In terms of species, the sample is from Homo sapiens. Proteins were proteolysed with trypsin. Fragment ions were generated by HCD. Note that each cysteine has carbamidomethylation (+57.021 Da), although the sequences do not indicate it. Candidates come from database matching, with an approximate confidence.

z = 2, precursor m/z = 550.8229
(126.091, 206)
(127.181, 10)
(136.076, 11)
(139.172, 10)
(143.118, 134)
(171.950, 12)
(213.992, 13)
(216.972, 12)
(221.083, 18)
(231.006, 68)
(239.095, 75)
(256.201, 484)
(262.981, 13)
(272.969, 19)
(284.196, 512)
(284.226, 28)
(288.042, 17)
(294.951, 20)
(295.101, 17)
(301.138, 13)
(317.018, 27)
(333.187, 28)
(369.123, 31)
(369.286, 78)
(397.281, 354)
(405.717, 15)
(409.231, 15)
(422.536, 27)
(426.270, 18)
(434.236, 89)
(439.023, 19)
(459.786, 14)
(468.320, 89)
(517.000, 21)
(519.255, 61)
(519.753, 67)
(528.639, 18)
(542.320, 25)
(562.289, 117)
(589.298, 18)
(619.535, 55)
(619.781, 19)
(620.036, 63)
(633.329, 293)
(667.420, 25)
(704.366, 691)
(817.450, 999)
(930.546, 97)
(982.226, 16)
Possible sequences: {"(ac)-KLIAAQTGTR": "65%", "K(ac)LIAAQTGTR": "35%"}
Source protein: Ubiquitin-like protein 5 (UBL5, Q9BZL1)
Position in protein: 29-38
Taxon: Homo sapiens
Observed mass: 1099.631 Da
Fragment matches for the leading candidate: {"y3 +GTR": 333.187, "y4 +T": 434.236, "y5 +Q": 562.289, "y6 +A": 633.329, "y7 +A": 704.366, "y8 +I": 817.450, "y8^2": 409.231, "y9 +L": 930.546, "b2 +(ac)-KL": 284.196, "b3 +I": 397.281, "b4 +A": 468.320, "b6 +AQ": 667.420, "a1": 143.118, "a2": 256.201, "a3": 369.286}